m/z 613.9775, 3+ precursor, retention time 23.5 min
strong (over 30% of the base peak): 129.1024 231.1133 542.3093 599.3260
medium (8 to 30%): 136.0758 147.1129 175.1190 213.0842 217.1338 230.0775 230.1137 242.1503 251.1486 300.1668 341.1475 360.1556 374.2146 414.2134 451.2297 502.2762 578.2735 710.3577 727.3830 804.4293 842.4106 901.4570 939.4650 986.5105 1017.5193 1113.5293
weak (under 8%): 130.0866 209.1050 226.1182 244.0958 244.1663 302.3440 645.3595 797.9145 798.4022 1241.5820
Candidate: KYLHPFDPDQPQAQR
Posterior probability: 99%
Could also be: n/a
Precursor error: +2.3 ppm; Explained intensity: 62%; Bonds covered: 8 of 14; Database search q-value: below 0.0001; Stretches of unproven order: K1-H4, P5-D7, A13-Q14
Assigned peaks: Y immonium (136.08); y1+ (175.12); int QP (226.12); int LH (251.15); y5++ (300.17); int PDQ (341.15); int PFD (360.16); y3+ (374.21); int YLH (414.21); b7++ (451.23); y4+ (502.28); b4+ (542.31); y5+ (599.33); y6-NH3+ (710.36); y6+ (727.38); y7+ (842.41); b7+ (901.46); y8+ (939.47); b9+ (1113.53)

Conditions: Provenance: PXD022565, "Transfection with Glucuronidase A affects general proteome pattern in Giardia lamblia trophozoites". Organism(s): Giardia duodenalis assemblage B. The protease here was trypsin. Acquisition details: instrument Q Exactive HF, fragmentation HCD.